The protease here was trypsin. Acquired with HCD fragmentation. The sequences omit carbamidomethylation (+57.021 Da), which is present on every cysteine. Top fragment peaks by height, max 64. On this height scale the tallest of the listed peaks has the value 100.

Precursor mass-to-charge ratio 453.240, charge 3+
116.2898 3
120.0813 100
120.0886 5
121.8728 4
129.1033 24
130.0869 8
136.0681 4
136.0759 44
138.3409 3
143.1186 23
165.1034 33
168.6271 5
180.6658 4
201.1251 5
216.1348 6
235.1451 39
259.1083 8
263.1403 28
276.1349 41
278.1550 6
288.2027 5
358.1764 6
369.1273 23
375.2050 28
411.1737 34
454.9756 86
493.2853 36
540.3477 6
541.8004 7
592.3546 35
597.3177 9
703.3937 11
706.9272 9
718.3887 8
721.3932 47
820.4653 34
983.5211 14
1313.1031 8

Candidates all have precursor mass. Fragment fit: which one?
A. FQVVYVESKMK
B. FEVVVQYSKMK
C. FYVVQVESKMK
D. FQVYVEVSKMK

Answer: D
How many b and y ions match? 7 for A, 2 for B, 3 for C and 9 for D.

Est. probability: 0.90
Marked peaks:
- imm F, 120.0813
- y6, 721.3932
- imm Y, 136.0759
- b2, 276.1349
- int VY-CO, 235.1451
- y4, 493.2853
- y5, 592.3546
- y7, 820.4653
- b3, 375.2050
- int VY, 263.1403
- y1-H2O, 129.1033
- y8, 983.5211
- y6-H2O, 703.3937
- y10-NH3++, 597.3177
- b2-NH3, 259.1083
- y1-NH3, 130.0869
- y9++, 541.8004
- int SK, 216.1348
- b3-NH3, 358.1764
- y2, 278.1550